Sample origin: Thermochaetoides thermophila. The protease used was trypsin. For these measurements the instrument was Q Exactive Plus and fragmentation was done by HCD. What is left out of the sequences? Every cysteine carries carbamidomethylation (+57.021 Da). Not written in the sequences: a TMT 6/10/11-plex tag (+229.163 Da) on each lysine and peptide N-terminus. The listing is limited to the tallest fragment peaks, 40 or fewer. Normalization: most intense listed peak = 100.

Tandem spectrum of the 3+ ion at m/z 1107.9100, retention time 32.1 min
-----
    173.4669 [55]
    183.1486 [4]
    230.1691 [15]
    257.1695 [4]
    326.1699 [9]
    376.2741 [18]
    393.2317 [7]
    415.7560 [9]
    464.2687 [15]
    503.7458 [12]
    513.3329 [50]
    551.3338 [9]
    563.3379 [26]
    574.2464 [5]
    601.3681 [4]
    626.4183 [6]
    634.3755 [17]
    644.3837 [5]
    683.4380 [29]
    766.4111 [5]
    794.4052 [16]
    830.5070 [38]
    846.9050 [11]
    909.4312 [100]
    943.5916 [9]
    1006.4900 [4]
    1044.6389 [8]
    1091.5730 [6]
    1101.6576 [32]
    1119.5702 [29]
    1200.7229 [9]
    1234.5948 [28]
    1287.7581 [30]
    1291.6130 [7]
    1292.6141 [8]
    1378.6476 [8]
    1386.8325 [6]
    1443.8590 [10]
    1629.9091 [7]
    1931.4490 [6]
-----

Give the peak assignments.
909.4312 = b6 | 513.3329 = y2 | 830.5070 = y5 | 1101.6576 = y8 | 1287.7581 = y10 | 1119.5702 = b8 | 683.4380 = y4 | 1234.5948 = b9 | 563.3379 = b3 | 376.2741 = y1 | 634.3755 = b4 | 794.4052 = b5 | 230.1691 = intact tag | 464.2687 = b2 | 1443.8590 = y12 | 1200.7229 = y9 | 943.5916 = y6 | 326.1699 = DPI internal | 415.7560 = y5++ | 551.3338 = y8++ | 1292.6141 = b10 13C | 1378.6476 = b11 | 1044.6389 = y7 | 1291.6130 = b10 | 393.2317 = b1 | 1629.9091 = y14 | 1091.5730 = a8 | 1386.8325 = y11 | 626.4183 = y3 | 766.4111 = a5 | 644.3837 = y10++ | 257.1695 = y2++ | 1006.4900 = b7

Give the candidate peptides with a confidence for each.
YAVACDPIDGSSNLDAGVSVGTIFGIHK
P(correct): 99%
Runners-up: none

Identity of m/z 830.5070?
The peak at m/z 830.5070 is y5: the last 5 residues (FGIHK), charge 1+.

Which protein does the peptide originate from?
Fructose-1,6-bisphosphatase (CTHT_0042460, G0SAJ0, Chaetomium thermophilum), residues 123 to 150.